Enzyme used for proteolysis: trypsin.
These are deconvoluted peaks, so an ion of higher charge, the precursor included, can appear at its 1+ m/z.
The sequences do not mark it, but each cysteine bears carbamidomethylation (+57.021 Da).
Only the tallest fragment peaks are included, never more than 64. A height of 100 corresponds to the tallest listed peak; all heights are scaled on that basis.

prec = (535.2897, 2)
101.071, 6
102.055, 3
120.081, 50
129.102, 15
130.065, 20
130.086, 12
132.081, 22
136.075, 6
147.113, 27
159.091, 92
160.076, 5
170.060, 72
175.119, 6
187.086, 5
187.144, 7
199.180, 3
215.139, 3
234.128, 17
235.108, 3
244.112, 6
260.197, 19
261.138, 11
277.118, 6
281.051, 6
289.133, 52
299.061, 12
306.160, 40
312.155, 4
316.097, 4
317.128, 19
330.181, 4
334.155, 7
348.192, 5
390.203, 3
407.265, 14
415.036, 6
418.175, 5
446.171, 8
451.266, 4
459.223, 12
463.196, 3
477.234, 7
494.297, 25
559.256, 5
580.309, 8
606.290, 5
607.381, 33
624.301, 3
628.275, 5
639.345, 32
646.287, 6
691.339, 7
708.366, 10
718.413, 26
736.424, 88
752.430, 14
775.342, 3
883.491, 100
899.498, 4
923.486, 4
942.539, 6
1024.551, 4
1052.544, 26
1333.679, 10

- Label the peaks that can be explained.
    147.113 y1 +K
  260.197 y2 +L
  407.265 y3 +F
  494.297 y4 +S
  607.381 y5 +L
  736.424 y6 +E
  883.491 y7 +F
  334.155 b2 +WF
  463.196 b3 +E
  129.102 y1-H2O
  130.086 y1-NH3
  718.413 y6-H2O
  306.160 a2
  235.108 internal SF
  277.118 internal FE
  330.181 internal LSF-H2O
  348.192 internal LSF
  390.203 internal FEL
  477.234 internal FELS
  102.055 imm E
  120.081 imm F
  159.091 imm W

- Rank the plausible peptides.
  WFELSFLK
Chance of being right: 99%

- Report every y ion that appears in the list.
  y1, y2, y3, y4, y5, y6 and y7.

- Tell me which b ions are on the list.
  b2 and b3.

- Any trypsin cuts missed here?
  Missed cleavages: none.